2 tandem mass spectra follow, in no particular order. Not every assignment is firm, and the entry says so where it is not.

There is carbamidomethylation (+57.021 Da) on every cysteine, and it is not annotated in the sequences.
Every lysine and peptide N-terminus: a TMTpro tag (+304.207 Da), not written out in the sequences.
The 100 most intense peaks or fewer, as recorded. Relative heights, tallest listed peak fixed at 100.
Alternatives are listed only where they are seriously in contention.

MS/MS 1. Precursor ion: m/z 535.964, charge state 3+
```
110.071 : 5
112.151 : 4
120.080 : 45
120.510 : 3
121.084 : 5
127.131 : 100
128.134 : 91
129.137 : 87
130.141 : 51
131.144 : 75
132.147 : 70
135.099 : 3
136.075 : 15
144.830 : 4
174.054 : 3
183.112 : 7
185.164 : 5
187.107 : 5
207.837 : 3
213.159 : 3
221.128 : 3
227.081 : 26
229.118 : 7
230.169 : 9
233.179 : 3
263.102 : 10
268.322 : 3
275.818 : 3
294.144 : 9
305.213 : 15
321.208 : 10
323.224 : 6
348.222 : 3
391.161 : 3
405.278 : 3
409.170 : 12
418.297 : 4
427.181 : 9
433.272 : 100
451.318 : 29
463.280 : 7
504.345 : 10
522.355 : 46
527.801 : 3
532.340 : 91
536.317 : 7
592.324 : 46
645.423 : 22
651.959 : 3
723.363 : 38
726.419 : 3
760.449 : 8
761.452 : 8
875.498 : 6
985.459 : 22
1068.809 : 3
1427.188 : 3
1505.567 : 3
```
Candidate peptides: none found

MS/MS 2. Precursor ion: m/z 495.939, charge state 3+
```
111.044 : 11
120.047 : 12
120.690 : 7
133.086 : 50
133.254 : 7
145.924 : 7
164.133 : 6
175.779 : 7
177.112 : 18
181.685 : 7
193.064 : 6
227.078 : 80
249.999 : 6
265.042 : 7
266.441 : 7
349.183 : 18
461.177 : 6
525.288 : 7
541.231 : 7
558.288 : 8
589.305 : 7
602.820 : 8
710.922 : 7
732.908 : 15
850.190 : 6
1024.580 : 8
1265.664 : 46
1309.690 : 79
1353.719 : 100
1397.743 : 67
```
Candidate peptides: not identified

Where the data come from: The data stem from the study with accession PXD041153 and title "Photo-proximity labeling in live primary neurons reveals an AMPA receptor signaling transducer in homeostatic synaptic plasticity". The biological source of the sample is Rattus norvegicus. Photo-proximity labeling with antibody-conjugated flavin photocatalysts was used in live primary rat neurons to biotinylate and recover proteins near the GluA1 subunit of AMPA receptors. Enriched proteins were quantified by TMT multiplexed proteomics to find interactors, leading to a calcium sensor involved in homeostatic plasticity. The digesting enzyme was trypsin. The data come from Orbitrap Exploris 480. Where isotope peaks gave a fragment's charge, it was converted to its singly charged m/z.